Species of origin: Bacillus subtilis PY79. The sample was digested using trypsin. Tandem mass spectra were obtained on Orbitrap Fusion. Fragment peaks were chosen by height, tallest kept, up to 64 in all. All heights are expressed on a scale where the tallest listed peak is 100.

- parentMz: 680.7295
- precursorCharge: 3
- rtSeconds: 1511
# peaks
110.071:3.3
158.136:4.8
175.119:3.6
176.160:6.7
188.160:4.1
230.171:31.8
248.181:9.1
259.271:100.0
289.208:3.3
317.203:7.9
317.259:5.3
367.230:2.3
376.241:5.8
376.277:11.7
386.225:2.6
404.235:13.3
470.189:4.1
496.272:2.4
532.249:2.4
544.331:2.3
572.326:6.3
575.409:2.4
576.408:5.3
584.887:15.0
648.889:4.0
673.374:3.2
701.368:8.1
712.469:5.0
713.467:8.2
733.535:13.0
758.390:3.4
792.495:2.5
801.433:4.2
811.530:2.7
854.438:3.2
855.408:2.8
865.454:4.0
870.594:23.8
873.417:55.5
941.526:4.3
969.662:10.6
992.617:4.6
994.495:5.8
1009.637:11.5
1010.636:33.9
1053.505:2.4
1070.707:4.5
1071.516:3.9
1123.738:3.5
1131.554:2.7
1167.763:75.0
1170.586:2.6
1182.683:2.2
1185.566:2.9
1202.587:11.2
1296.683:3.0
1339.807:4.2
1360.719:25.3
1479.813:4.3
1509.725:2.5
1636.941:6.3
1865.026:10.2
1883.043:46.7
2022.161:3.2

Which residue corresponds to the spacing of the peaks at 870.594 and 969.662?
The spacing of 99.068 matches valine (V), whose residue mass is 99.068.

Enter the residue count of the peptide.
It contains 13 residues.

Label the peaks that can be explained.
110.071 -> H immonium, 230.171 -> intact tag, 289.208 -> a1, 317.203 -> b1, 376.241 -> a2, 376.277 -> y1, 386.225 -> b2-H2O, 404.235 -> b2, 470.189 -> int(PAEGD), 544.331 -> a4, 572.326 -> b4, 673.374 -> a5, 701.368 -> b5, 733.535 -> y2, 758.390 -> b6, 792.495 -> int(PTVHK[TMT6plex]), 855.408 -> b7-H2O, 870.594 -> y3, 873.417 -> b7, 969.662 -> y4, 1053.505 -> b9-H2O, 1070.707 -> y5, 1071.516 -> b9, 1167.763 -> y6, 1170.586 -> b10, 1339.807 -> y8, 1636.941 -> y11

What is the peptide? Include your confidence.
{"[TMT6plex]-SSPAEGDPTVHK[TMT6plex]K[TMT6plex]": "99%"}

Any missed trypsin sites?
Uncut after K12; total 1.

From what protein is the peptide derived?
2-oxoglutarate dehydrogenase E1 component (odhA, P23129), residues 918 to 930.

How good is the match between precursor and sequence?
Theoretical m/z 680.7279; mass error +2.3 ppm.